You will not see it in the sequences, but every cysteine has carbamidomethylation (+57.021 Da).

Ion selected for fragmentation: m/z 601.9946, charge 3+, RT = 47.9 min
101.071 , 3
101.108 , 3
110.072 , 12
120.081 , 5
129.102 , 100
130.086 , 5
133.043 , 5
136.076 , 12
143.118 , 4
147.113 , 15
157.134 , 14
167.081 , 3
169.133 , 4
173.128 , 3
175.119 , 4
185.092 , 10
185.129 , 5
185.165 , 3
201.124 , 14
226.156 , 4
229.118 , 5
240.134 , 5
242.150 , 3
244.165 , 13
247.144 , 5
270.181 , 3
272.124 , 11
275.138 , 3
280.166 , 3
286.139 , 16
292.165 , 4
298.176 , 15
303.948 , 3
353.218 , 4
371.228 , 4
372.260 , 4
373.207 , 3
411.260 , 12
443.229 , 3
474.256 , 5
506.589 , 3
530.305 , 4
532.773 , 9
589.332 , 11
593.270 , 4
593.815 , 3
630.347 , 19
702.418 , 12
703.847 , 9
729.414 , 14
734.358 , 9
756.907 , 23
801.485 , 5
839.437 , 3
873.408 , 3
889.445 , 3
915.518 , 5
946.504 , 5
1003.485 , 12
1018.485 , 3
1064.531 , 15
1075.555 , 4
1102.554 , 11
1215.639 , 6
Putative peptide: KYPSIIVNCVEEKPK
ID confidence: 0.99
Precursor mass error: +1.1 ppm | Intensity explained: 58% | Backbone bonds with an ion: 10 of 14 | Protein: 5'-3' exoribonuclease 2 (Xrn2, Q9DBR1) | Residues: 13-27 | Measured neutral mass: 1802.962 Da | Residues whose order the peaks leave open: K1-Y2, P3-I5
Ions assigned:
  147.113 y1
  244.165 y2
  372.260 y3
  630.347 y5
  729.414 y6
  889.445 y7
  1003.485 y8
  1102.554 y9
  1215.639 y10
  756.907 y13(2+)
  292.165 b2
  589.332 b5
  702.418 b6
  801.485 b7
  1075.555 b9
  129.102 y1-H2O
  130.086 y1-NH3
  226.156 y2-H2O
  242.150 y4-H2O(2+)
  275.138 b2-NH3
  101.108 a1
  280.166 internal PSI-H2O
  298.176 internal PSI
  411.260 internal PSII
  133.043 imm. C(cam)
  136.076 imm. Y
Probably mixed in: IDGIAEAAPQHLDTPEK/3 at m/z 602.31, with b2 229.118, b3 286.139, y3 373.207, y4 474.256, y9 1064.531

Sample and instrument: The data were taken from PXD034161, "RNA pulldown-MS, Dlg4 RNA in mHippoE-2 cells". Organism of origin: Mus musculus. Sample details: strain: mHippoE-2; material: hippocampal cell line lysate; extract: RNA pulldown, streptavidin-agarose, biotin elution. The peptides result from digestion with trypsin. Instrument | Q Exactive HF.